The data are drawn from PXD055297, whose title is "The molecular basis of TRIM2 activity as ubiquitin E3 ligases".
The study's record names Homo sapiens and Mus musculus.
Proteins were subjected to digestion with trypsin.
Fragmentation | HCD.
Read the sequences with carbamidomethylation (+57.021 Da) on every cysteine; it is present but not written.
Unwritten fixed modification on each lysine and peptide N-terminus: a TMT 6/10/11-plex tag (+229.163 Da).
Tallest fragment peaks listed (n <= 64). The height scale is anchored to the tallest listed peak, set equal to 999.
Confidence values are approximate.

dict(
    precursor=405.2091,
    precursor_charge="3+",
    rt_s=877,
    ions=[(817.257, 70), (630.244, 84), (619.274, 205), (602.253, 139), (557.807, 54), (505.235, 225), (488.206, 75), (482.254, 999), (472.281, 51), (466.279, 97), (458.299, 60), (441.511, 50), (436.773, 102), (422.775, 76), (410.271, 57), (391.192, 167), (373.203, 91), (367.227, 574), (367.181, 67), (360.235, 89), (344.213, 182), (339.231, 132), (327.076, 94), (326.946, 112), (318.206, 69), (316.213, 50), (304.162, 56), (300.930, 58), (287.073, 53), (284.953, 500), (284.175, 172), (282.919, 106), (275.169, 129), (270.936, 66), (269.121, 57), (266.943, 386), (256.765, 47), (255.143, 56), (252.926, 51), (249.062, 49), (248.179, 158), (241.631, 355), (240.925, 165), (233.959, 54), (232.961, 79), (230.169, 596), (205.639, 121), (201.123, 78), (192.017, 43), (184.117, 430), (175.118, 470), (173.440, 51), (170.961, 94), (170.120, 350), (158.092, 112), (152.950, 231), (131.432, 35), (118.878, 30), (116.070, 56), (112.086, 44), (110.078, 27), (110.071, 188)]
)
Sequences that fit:
* HDLNNSER	almost certain
Modified residues: only the fixed ones
Elemental formula: C46[13C]4H81N16[15N]O18
Explained intensity: 50%
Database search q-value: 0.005
Fragment ions: 482.254 (b2) | 230.169 (tag ion) | 367.227 (b1) | 175.118 (y1) | 184.117 (b1++) | 241.631 (b2++) | 505.235 (y4) | 619.274 (y5) | 110.071 (immonium H) | 391.192 (y3) | 602.253 (y5-NH3) | 339.231 (a1) | 158.092 (y1-NH3) | 488.206 (y4-NH3) | 304.162 (y2) | 112.086 (immonium R-NH3)